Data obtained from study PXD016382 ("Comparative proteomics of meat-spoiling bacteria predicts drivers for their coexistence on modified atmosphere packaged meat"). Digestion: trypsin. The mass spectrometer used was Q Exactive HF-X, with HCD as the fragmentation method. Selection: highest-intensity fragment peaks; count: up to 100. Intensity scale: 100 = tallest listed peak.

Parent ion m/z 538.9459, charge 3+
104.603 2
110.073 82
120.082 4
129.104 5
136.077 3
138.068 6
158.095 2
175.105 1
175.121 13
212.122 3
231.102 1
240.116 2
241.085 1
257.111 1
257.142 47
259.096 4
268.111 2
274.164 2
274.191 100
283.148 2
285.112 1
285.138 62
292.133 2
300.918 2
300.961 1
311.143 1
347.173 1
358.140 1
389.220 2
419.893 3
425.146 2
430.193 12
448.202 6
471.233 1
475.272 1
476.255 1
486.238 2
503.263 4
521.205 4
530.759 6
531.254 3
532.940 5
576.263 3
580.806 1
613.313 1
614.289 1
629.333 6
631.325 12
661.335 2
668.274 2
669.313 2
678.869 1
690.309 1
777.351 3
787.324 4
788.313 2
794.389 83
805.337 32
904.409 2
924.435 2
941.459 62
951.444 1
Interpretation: EEVPKEEIGEKGDR (prob. 0.90)
Mods: none
Calculated monoisotopic mass: 1613.7897 Da
Precursor mass error: +16.2 ppm
Share of listed intensity explained: 7%
Bond coverage: 7 of 13
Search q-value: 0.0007
Source protein: Uncharacterized protein (CKN69_05795, A0A2R8A2G1)
Taxon: Carnobacterium divergens
Measured neutral mass: 1613.816 Da
Order not shown by the fragments: K5-I8, G9-E10, G12-D13
Ion assignments: y1-NH3 (158.095) | y1 (175.121) | a2 (231.102) | b2-H2O (241.085) | b2 (259.096) | y3 (347.173) | y11+++ (419.893) | y4 (475.272) | precursor-H2O+++ (532.940) | y10++ (580.806) | y11++ (629.333) | y6 (661.335) | y12++ (678.869)
Likely interfering peptide: HFYQNDVR [z=2] - y2 (274.191) | b2 (285.138) | y3 (389.220) | b3 (448.202) | y4 (503.263) | b4 (576.263) | y5 (631.325) | b5 (690.309) | y6 (794.389) | b6 (805.337) | b7 (904.409) | y7 (941.459)